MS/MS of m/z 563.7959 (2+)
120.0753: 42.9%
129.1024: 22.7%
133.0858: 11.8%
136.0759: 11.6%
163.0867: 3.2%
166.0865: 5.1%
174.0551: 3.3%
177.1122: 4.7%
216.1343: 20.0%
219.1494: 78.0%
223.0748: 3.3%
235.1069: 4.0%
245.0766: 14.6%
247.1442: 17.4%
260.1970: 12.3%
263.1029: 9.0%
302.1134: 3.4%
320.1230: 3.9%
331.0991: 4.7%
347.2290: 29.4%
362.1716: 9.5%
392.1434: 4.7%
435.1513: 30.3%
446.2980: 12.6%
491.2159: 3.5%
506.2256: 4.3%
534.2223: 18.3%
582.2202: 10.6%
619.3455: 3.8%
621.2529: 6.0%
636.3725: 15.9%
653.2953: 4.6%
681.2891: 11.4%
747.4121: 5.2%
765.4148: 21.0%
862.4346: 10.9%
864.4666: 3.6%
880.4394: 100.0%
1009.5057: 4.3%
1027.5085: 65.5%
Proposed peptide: VFDKEKDVF (confidence 70%); or VFDEKKDVF (confidence 30%)
Fragment annotation, taking the likeliest candidate:
120.0753: 42.9% [none]
129.1024: 22.7% [none]
133.0858: 11.8% [none]
136.0759: 11.6% [none]
163.0867: 3.2% [none]
166.0865: 5.1% [y1]
174.0551: 3.3% [none]
177.1122: 4.7% [none]
216.1343: 20.0% [none]
219.1494: 78.0% [a2]
223.0748: 3.3% [none]
235.1069: 4.0% [int FD-CO]
245.0766: 14.6% [none]
247.1442: 17.4% [b2]
260.1970: 12.3% [none]
263.1029: 9.0% [int FD]
302.1134: 3.4% [none]
320.1230: 3.9% [none]
331.0991: 4.7% [none]
347.2290: 29.4% [none]
362.1716: 9.5% [b3]
392.1434: 4.7% [none]
435.1513: 30.3% [none]
446.2980: 12.6% [none]
491.2159: 3.5% [none]
506.2256: 4.3% [none]
534.2223: 18.3% [none]
582.2202: 10.6% [none]
619.3455: 3.8% [none]
621.2529: 6.0% [none]
636.3725: 15.9% [none]
653.2953: 4.6% [none]
681.2891: 11.4% [none]
747.4121: 5.2% [none]
765.4148: 21.0% [y6]
862.4346: 10.9% [b7]
864.4666: 3.6% [none]
880.4394: 100.0% [y7]
1009.5057: 4.3% [y8-H2O]
1027.5085: 65.5% [y8]

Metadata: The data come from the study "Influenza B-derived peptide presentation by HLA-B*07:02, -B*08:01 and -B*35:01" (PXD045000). In terms of species, the sample is from Homo sapiens. Experimental condition: strain: C1R.B*35:01; material: B-lymphoblastoid cells; genotype: transfected with HLA-B*35:01; treatment: uninfected; extract: HLA class I peptides immunopurified with W6/32 antibody; fraction: pool 2. No protease was used to prepare these peptides. Mass spectrometer used: Q Exactive.